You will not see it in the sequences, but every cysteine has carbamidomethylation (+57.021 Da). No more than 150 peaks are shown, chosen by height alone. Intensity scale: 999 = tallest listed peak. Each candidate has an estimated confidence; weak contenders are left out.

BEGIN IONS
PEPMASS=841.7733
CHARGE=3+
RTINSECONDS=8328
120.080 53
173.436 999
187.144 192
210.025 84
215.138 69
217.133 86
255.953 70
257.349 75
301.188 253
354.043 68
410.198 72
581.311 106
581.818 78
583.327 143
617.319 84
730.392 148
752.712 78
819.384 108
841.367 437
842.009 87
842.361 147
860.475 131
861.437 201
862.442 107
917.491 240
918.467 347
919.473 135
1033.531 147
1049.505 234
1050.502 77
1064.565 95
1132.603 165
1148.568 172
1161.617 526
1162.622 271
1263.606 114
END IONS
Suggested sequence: TLPDKLSYDVMVPFGPLAFMPGK 90%
Mods: none
Explained intensity: 43%
Backbone bonds with an ion: 9 of 22
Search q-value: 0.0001
Protein: Unconventional prefoldin RPB5 interactor (Uri1, Q3TLD5)
Species: Mus musculus
Order taken from the database: T1-L2, P3-D9, P16-M20, P21-K23
Ion assignments:
301.188	y3
860.475	y8
917.491	y9
1064.565	y10
1161.617	y11
581.311	y11++
215.138	b2
1033.531	b9
1132.603	b10
1263.606	b11
730.392	b13++
187.144	a2
583.327	internal PFGPLA
120.080	immonium F
581.818	y11++ 13C
1162.622	y11 13C

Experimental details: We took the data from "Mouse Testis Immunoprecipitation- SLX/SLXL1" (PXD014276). The sample was sourced from Mus musculus. Conditions of this sample: material: testis lysate; treatment: SLX/SLXL1 antibody immunoprecipitation. Digestion: trypsin. Peptide fragmentation: HCD.